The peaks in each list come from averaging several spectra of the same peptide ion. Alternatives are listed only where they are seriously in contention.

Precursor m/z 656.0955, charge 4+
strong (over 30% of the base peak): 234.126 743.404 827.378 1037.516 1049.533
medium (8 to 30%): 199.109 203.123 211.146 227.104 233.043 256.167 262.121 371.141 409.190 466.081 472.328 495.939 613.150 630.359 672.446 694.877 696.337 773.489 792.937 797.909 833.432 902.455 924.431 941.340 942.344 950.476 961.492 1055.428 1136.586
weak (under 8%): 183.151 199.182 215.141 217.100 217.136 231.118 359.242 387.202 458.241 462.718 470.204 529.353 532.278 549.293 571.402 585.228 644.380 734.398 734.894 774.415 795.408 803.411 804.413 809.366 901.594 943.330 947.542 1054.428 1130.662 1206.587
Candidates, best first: {"Q(-17.03)MQVGGKDPLVPEENDKTTVIALR": "confident"}
Calculated mass: 2620.3531 Da; Bond coverage: 14 of 23; Source protein: DNA-directed RNA polymerase subunit omega (rpoZ, P0A800); Residues: 29-52; Order not fixed by the main ion series: Q1-Q3, V4-D8, N15-D16, A22-R24
Identified fragments: 183.151: int PL-CO | 199.109: int PE-CO | 211.146: int PL | 227.104: int PE | 359.242: y3 | 371.141: b3 | 462.718: b9++ | 472.328: y4 | 495.939: y13+++ | 571.402: y5 | 585.228: int PEEND | 630.359: y11++ | 672.446: y6 | 694.877: y12++ | 734.398: y13-H2O++ | 734.894: y13-NH3++ | 743.404: y13++ | 773.489: y7 | 792.937: y14++ | 809.366: b8-H2O | 827.378: b8 | 901.594: y8 | 924.431: b9 | 1037.516: b10 | 1130.662: y10 | 1136.586: b11

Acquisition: Sample from Escherichia coli. MS2 fragmentation method: HCD.